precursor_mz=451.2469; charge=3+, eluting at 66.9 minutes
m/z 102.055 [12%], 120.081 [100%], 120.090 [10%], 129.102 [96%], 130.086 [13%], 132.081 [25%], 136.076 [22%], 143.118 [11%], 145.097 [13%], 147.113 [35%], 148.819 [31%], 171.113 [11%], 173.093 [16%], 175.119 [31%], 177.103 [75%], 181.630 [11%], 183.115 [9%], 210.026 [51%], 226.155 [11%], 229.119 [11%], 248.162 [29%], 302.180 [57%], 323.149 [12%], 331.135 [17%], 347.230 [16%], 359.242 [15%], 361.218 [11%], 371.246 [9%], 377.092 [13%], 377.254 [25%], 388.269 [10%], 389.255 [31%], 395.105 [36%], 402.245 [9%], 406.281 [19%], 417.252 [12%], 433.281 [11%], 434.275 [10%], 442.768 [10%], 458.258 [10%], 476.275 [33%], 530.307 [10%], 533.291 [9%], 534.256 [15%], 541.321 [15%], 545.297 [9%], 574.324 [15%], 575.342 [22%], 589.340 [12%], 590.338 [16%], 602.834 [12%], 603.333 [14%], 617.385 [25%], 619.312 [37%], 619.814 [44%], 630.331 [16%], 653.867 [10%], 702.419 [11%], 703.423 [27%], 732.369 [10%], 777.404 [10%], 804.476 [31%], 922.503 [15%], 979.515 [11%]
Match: [+57.0215]-FPKAEFVEVTK (doubtful) or FPKAE[+57.0215]FVEVTK (doubtful)
The site of the modification is ambiguous.
Fragment ions (first sequence): 120.081 -> F immonium, 129.102 -> y1-H2O, 177.103 -> a1, 147.113 -> y1, 476.275 -> y4, 248.162 -> y2, 575.342 -> y5, 630.331 -> b5, 347.230 -> y3, 574.324 -> y10 2+, 922.503 -> y8, 130.086 -> y1-NH3, 102.055 -> E immonium, 777.404 -> b6, 458.258 -> y4-H2O

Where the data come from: This one is from Mus musculus. Sample details: material: keratinocytes; genotype: Cre-inducible TurboID-MAP3K1 transgenic. The digesting enzyme was trypsin. Instrument and fragmentation method: Orbitrap Eclipse, HCD.